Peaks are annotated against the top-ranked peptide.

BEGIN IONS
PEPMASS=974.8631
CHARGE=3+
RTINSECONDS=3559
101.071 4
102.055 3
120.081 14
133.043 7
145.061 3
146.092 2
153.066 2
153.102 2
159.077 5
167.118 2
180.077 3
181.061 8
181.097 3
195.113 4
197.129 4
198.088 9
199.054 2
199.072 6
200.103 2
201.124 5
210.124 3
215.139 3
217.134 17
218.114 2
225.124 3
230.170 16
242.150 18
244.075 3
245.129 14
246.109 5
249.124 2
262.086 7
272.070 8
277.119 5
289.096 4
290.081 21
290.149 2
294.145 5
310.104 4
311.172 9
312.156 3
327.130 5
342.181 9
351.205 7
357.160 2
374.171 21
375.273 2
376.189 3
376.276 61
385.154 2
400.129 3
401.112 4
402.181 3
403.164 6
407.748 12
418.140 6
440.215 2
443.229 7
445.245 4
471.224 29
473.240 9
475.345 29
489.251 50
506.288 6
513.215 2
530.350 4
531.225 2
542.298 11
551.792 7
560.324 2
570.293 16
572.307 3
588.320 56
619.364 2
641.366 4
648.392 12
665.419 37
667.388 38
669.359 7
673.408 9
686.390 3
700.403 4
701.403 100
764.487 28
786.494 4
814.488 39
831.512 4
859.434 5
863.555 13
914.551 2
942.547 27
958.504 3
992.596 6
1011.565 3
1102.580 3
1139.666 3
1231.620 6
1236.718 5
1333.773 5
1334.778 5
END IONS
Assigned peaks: y1 +K[TMT6plex] = 376.276 | y2 +V = 475.345 | y3 +W[Trp->Kynurenin] = 665.419 | y4 +V = 764.487 | y5 +V = 863.555 | y6 +E = 992.596 | y7 +F = 1139.666 | y8 +P = 1236.718 | y9 +P = 1333.773 | y9++ = 667.388 | b3 +[TMT6plex]-GSD = 489.251 | b4 +V = 588.320 | b5 +I = 701.403 | b6 +L = 814.488 | b7 +Q = 942.547 | b8 +C[Carbamidomethyl] = 1102.580 | b9 +E = 1231.620 | y3-NH3 = 648.392 | a4 = 560.324 | a5 = 673.408 | a6 = 786.494 | a7 = 914.551 | int. SG = 145.061 | int. GT = 159.077 | int. PP-CO = 167.118 | int. PP = 195.113 | int. IS = 201.124 | int. PF-CO = 217.134 | int. LQ = 242.150 | int. PF = 245.129 | int. SGT = 246.109 | int. FE-CO = 249.124 | int. C[Carbamidomethyl]E-CO = 262.086 | int. C[Carbamidomethyl]E-H2O = 272.070 | int. FE = 277.119 | int. QC[Carbamidomethyl] = 289.096 | int. C[Carbamidomethyl]E = 290.081 | int. VW[Trp->Kynurenin] = 290.149 | int. PPF = 342.181 | int. PFE = 374.171 | int. FEV = 376.189 | int. C[Carbamidomethyl]EI-H2O = 385.154 | int. QC[Carbamidomethyl]E-H2O = 400.129 | int. LQC[Carbamidomethyl] = 402.181 | int. C[Carbamidomethyl]EI = 403.164 | int. QC[Carbamidomethyl]E = 418.140 | int. TPPF = 443.229 | int. PPFE = 471.224 | int. PFEV = 473.240 | int. LQC[Carbamidomethyl]E = 531.225 | int. PPFEV = 570.293 | int. PFEVV = 572.307 | int. PPFEVV = 669.359 | imm Q = 101.071 | imm E = 102.055 | imm F = 120.081 | imm C(cam) = 133.043 | intact tag = 230.170 | y9 isotope = 1334.778
Leading candidate: [TMT6plex]-GSDVILQC[Carbamidomethyl]EISGTPPFEVVW[Trp->Kynurenin]VK[TMT6plex] [0.90]
Modified residues: a TMT 6/10/11-plex tag on the N-terminus, carbamidomethylation on C8, oxidation to kynurenine on W20 and a TMT 6/10/11-plex tag on K22
Chemical formula: C127[13C]8H214N28[15N]2O39S
Calculated monoisotopic mass: 2921.5614 Da
Precursor mass error: +2.1 ppm
Bonds covered: 16 of 21
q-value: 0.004
Protein: Titin (Ttn, A2ASS6)
Location: 7360-7381

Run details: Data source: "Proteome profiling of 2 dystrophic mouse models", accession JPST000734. Taxon: Mus musculus. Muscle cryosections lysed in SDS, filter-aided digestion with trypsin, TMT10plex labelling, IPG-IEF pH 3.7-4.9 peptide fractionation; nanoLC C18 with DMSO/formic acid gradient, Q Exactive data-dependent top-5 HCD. Sample details: strain: C57BL/6 background; material: tibialis anterior muscle; health: mixed: healthy and Duchenne muscular dystrophy models; multiplexed genotypes: wild type, mdx, mdx52 (3 mice each); fraction: IEF fraction 25. Digestion of the proteins employed trypsin. Instrument used: Q Exactive. Fragmentation used: HCD.